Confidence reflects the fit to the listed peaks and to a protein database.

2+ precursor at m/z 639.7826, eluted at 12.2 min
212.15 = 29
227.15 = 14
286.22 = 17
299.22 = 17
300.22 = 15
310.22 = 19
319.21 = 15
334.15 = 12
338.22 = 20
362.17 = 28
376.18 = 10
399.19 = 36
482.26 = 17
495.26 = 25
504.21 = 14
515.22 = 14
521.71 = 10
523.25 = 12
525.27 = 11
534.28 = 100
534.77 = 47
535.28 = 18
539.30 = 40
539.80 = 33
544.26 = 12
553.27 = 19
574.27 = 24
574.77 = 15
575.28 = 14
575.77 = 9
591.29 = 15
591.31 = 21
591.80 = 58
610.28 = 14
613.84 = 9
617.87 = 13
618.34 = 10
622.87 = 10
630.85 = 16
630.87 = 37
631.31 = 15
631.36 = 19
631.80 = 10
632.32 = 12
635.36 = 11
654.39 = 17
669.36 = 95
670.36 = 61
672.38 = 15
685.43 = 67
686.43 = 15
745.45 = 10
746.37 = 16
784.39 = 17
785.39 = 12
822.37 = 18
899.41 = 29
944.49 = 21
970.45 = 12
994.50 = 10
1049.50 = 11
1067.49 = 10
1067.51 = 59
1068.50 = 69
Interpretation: PNPADDPDFYK (almost certain, 99%)
Chemical formula: C58H79N13O20 | Theoretical neutral mass: 1277.5564 Da | Mass error: -4.5 ppm | Share of listed intensity explained: 34% | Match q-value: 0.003 | From protein: Carboxypeptidase S (CPS1, P27614) | Residues: 109-119 | Observed mass: 1277.551 Da | Specificity: one end was not made by the enzyme
Fragment matches:
  310.22 y2
  669.36 y5
  784.39 y6
  899.41 y7
  970.45 y8
  1067.51 y9
  534.28 y9(2+)
  591.31 y10(2+)
  212.15 b2
  495.26 b5
  610.28 b6
  822.37 b8
  1049.50 y9-18
  362.17 b4-18
  630.87 precursor-18(2+)

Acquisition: Derived from Saccharomyces cerevisiae. Label-free proteomics of vacuoles isolated from wild-type and vps35Δ (retromer-deficient) Saccharomyces cerevisiae BY4741 cells harvested at stationary phase. The aim is to identify retromer cargoes that accumulate on vacuoles when retromer fails and that promote vacuolar membrane curvature linked to lipid droplet degradation. The enzyme used for digestion was trypsin. Low-resolution MS/MS; allow 0.5 m/z on fragment masses.